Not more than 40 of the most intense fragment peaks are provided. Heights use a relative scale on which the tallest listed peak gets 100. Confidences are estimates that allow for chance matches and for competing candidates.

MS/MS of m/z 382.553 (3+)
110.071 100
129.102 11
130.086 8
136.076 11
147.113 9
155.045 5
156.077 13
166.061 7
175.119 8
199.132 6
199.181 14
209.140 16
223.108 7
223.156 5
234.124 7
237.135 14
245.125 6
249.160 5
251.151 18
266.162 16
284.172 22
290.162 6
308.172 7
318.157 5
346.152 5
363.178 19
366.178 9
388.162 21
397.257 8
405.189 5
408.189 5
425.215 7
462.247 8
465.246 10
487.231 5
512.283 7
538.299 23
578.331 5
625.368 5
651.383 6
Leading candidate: NGIHVIDLHK (secure)
Modifications: none
Calculated monoisotopic mass: 1144.6353 Da
Intensity explained: 48%
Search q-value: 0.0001
Organism: Fusobacterium nucleatum
Stretches of unproven order: N1-V5
Explained peaks: 110.07 = imm H, 284.17 = y2, 266.16 = y2-18, 129.10 = y1-18, 465.25 = int(HVID), 366.18 = int(DLH), 147.11 = y1, 130.09 = y1-17, 397.26 = y3, 512.28 = y4, 308.17 = int(GIH), 199.13 = y3^2, 405.19 = b4-17, 155.05 = b2-17, 625.37 = y5

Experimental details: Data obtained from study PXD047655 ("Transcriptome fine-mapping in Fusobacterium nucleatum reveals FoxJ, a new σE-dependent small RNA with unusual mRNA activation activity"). Source organism: Fusobacterium nucleatum subsp. nucleatum ATCC 23726. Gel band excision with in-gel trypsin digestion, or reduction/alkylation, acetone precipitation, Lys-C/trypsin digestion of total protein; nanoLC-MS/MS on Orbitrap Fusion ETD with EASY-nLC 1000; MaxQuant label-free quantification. The sample: strain: ATCC 23726; material: cells; genome: NZ_CP028109.1. Peptides were produced with trypsin as the protease. The fragmentation method was HCD, and the measurements were made on Orbitrap Fusion.